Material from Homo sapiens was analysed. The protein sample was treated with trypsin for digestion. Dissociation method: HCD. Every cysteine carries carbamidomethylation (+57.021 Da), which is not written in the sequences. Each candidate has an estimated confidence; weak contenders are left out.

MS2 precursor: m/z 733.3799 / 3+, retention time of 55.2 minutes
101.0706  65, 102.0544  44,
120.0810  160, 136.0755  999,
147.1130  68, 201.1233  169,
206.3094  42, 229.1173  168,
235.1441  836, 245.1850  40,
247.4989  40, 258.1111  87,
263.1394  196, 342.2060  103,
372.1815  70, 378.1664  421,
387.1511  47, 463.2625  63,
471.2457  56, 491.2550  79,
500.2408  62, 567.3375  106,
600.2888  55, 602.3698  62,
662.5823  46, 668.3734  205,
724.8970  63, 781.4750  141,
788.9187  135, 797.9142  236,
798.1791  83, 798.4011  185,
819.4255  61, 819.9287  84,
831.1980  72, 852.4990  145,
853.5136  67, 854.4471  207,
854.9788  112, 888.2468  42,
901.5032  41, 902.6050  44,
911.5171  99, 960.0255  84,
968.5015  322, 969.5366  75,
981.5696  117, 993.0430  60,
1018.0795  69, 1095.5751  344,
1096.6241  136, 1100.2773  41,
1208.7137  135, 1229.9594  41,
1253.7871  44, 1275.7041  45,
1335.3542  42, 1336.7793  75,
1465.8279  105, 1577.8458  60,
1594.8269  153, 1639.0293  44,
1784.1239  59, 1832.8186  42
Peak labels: y1 (147.1130), y5 (668.3734), y7 (852.4990), y9 (1095.5751), y13 (1594.8269), y13²⁺ (797.9142), y14²⁺ (854.4471), y16²⁺ (968.5015), b2 (263.1394), b3 (378.1664), b4 (491.2550), a2 (235.1441), int DL-CO (201.1233), int DL (229.1173), int EQ (258.1111), int EEQ (387.1511), int DLIE (471.2457), immonium Q (101.0706), immonium E (102.0544), immonium Y (136.0755)
Candidate peptides:
  YVDLIEEQLNEALTTYRK	very likely
Formula: C98H156N24O33 | Precursor error: -4.0 ppm | Explained intensity: 59% | Cleavages seen: 8 of 17 | Protein match: Rapamycin-insensitive companion of mTOR (RICTOR, Q6R327)